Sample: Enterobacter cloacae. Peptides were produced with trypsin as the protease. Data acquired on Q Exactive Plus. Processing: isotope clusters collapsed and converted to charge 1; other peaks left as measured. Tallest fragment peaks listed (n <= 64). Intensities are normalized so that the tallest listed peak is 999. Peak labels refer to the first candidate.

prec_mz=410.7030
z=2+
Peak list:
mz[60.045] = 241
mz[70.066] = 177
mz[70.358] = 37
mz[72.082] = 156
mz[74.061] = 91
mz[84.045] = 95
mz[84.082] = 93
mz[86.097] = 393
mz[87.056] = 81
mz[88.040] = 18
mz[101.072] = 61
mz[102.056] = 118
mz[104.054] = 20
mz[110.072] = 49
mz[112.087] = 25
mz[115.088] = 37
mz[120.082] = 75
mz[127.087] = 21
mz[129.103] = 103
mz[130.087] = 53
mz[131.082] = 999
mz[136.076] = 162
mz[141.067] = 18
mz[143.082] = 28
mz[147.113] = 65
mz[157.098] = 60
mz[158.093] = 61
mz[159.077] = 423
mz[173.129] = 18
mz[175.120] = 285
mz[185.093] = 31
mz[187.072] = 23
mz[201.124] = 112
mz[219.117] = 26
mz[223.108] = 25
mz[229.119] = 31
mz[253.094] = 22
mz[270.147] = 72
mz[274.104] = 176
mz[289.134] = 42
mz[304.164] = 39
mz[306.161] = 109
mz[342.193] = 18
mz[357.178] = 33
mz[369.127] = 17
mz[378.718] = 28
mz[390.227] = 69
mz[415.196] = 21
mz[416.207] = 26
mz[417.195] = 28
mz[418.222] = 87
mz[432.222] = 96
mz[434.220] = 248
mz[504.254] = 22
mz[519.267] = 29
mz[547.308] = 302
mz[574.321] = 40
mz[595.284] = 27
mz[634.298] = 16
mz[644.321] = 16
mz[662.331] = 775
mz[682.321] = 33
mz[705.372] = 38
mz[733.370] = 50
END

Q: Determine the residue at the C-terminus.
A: The residue is arginine (R).

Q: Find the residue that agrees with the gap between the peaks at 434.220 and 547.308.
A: Here the gap is 113.088, a match for leucine or isoleucine (L/I) with its residue mass of 113.084.

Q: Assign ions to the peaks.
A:
60.045 → a1
84.045 → immonium Q-NH3
86.097 → immonium L/I
88.040 → immonium D
101.072 → immonium Q
104.054 → immonium M
112.087 → immonium R-NH3
131.082 → a2
141.067 → b2-H2O
158.093 → y1-NH3
159.077 → b2
175.120 → y1
187.072 → int(AD)
201.124 → int(DI-CO)
229.119 → int(DI)
274.104 → b3
289.134 → y2-NH3
306.161 → y2
357.178 → int(DIQ)
416.207 → y3-H2O
417.195 → y3-NH3
434.220 → y3
547.308 → y4
644.321 → y5-H2O
662.331 → y5
733.370 → y6

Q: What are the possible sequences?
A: SADIQMR
ID confidence: 99%
Close rivals: none